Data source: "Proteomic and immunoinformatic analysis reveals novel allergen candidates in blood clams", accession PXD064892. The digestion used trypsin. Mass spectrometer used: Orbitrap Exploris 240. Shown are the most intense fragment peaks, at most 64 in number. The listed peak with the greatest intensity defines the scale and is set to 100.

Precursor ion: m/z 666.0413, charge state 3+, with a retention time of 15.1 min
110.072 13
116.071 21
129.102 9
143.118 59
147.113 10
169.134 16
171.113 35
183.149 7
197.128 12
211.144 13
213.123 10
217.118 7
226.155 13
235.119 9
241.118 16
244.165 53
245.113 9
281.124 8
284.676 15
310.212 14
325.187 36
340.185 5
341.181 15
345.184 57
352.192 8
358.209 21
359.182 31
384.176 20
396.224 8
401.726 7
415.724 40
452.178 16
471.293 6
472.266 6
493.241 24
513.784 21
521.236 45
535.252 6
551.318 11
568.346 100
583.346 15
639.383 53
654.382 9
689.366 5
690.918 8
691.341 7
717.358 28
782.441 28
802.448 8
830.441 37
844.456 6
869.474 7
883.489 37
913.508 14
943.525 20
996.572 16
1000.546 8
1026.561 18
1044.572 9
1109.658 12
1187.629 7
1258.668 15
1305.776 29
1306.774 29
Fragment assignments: none
Putative IDs: no confident match
Neutral mass: 1995.102 Da